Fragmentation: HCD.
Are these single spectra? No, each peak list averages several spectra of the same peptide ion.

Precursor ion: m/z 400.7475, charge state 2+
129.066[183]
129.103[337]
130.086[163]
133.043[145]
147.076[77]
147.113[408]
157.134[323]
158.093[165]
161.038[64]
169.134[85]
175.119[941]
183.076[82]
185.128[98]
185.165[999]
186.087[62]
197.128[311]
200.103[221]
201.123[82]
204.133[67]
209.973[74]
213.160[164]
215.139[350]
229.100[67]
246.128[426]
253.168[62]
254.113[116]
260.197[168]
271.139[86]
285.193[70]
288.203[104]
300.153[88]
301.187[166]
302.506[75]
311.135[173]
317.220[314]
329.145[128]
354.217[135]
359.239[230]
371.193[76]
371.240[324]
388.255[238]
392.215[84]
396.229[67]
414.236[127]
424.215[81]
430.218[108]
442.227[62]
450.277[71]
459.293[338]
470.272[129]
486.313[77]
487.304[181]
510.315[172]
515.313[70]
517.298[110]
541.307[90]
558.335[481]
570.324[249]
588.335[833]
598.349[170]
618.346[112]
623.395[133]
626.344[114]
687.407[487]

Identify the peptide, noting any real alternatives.
IVEAAGLK, confident

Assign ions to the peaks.
147.113: y1 | 260.197: y2 | 317.220: y3 | 388.255: y4 | 459.293: y5 | 588.335: y6 | 687.407: y7 | 213.160: b2 | 129.103: y1-H2O | 130.086: y1-NH3 | 570.324: y6-H2O | 185.165: a2 | 200.103: int AAG | 300.153: int VEA | 329.145: int EAAG | 371.193: int VEAA

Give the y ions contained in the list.
y1, y2, y3, y4, y5, y6 and y7.

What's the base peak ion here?
At m/z 185.165 the ion is a2, which denotes the first 2 residues (IV), charge 1+, minus CO.

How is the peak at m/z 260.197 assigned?
The annotation at m/z 260.197 is y2, which stands for the last 2 residues (LK), charge 1+.

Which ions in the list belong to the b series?
b2.